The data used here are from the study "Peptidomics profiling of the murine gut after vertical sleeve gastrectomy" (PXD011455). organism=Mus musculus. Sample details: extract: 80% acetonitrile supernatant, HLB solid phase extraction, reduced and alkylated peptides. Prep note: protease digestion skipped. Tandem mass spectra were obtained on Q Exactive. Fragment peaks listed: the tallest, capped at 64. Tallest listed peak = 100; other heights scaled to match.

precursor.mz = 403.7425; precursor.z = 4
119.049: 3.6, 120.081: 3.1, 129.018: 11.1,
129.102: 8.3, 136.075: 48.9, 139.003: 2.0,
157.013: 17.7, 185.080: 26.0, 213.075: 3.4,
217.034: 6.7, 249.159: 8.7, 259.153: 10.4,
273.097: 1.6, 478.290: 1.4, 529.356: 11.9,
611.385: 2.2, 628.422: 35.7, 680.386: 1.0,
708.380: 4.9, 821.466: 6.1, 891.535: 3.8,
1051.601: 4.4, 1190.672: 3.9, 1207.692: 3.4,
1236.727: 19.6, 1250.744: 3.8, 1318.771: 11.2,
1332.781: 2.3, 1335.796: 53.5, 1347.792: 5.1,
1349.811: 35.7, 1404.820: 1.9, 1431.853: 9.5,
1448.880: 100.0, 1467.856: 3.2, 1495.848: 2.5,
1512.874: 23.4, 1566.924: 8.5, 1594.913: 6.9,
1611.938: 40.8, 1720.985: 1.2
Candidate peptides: {"YLKRFFEVRRVV": "firm"}
Modified residues: none; Molecular formula: C77H122N22O16; Bond coverage: 6 of 11; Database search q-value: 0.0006; Protein match: Transmembrane emp24 domain-containing protein 2 (Tmed2, Q9R0Q3); Organism: Mus musculus; Measured neutral mass: 1610.941 Da
Peak assignments:
1448.880: y(11)
1335.796: y(10)
136.075: Y immonium
1611.938: p
628.422: y(5)
529.356: y(4)
1318.771: y(10)-NH3
1431.853: y(11)-NH3
249.159: a(2)
1051.601: y(8)
1190.672: y(9)-NH3
1207.692: y(9)
120.081: F immonium